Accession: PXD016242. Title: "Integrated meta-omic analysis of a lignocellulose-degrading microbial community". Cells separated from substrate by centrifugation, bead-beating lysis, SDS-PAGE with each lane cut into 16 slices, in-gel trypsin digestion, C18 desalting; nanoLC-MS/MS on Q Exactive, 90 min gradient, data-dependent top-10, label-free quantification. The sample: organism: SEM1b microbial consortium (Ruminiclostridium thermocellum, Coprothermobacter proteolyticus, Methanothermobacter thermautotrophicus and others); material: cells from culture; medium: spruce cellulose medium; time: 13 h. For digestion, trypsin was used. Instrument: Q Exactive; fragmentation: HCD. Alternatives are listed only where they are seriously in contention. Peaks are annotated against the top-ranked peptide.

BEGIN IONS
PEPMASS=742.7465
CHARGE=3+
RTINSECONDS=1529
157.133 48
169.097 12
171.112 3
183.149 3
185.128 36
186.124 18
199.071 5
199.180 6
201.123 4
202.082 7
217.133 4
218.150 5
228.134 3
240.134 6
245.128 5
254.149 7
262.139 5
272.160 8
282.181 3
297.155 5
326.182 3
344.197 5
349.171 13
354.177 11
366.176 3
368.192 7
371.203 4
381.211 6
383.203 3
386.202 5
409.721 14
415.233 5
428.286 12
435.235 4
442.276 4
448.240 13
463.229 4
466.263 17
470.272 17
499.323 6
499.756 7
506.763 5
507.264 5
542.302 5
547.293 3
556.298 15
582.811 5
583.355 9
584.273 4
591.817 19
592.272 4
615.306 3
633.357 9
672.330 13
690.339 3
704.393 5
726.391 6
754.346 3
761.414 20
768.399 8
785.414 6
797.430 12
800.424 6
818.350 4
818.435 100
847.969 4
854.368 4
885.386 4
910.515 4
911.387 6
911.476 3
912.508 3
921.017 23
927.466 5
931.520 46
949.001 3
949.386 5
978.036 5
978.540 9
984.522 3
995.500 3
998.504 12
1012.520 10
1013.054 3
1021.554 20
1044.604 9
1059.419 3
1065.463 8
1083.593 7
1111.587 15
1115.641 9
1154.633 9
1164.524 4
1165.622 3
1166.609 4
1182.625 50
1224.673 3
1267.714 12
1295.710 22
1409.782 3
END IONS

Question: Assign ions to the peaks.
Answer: 262.139 = y2, 349.171 = y3, 448.240 = y4, 633.357 = y5, 704.393 = y6, 761.414 = y7, 381.211 = y7²⁺, 818.435 = y8, 409.721 = y8²⁺, 931.520 = y9, 466.263 = y9²⁺, 1044.604 = y10, 1115.641 = y11, 921.017 = y17²⁺, 978.036 = y18²⁺, 1021.554 = y19²⁺, 185.128 = b2, 272.160 = b3, 386.202 = b4, 768.399 = b7, 1012.520 = b9, 506.763 = b9²⁺, 1111.587 = b10, 556.298 = b10²⁺, 1182.625 = b11, 591.817 = b11²⁺, 1295.710 = b12, 800.424 = y8-H2O, 912.508 = y17-NH3²⁺, 254.149 = b3-H2O, 368.192 = b4-H2O, 995.500 = b9-NH3, 547.293 = b10-H2O²⁺, 582.811 = b11-H2O²⁺, 157.133 = a2, 984.522 = a9, 1083.593 = a10, 1154.633 = a11, 1267.714 = a12, 171.112 = internal VA, 201.123 = internal LS, 202.082 = internal SN, 217.133 = internal PF-CO, 228.134 = internal LGG, 245.128 = internal PF, 344.197 = internal PFV, 371.203 = internal GGAK(cam), 383.203 = internal PER, 415.233 = internal PFVA, 726.391 = internal PERPFV, 507.264 = b9²⁺ isotope, 978.540 = y18²⁺ isotope

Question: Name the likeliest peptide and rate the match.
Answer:
  ALSNPERPFVAILGGAK(cam)VSDK, probability 0.90